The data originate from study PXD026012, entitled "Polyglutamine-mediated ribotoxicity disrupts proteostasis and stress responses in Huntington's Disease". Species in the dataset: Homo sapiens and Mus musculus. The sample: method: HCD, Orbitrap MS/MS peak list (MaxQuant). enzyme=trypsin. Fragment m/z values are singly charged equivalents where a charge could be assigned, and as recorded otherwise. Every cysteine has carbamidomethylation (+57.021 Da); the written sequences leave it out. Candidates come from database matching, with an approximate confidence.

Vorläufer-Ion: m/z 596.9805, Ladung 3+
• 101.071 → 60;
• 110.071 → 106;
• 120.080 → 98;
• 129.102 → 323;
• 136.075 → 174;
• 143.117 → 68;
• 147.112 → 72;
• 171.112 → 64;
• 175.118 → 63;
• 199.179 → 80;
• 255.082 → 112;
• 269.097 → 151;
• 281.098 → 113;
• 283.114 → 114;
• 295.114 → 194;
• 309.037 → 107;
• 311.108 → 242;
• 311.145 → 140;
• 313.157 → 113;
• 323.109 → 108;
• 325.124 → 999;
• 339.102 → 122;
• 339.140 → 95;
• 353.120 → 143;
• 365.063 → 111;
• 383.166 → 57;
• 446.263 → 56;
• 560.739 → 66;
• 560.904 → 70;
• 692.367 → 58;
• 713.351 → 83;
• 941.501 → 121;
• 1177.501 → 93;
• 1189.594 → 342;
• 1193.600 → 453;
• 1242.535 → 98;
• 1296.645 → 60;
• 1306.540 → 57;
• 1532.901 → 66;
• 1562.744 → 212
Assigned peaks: y1 +R 175.118, y11 1296.645, y12^2+ +E 713.351, y13 +H 1562.744, a2 199.179, immonium Q 101.071, immonium H 110.071, immonium Y 136.075
ID: ILHESTQTDKALYNR (0.90)
PTMs: none; Calculated monoisotopic mass: 1787.9166 Da; Error: +1.7 ppm; Explained intensity: 14%; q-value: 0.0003; Residues the ladder does not order: S5-N14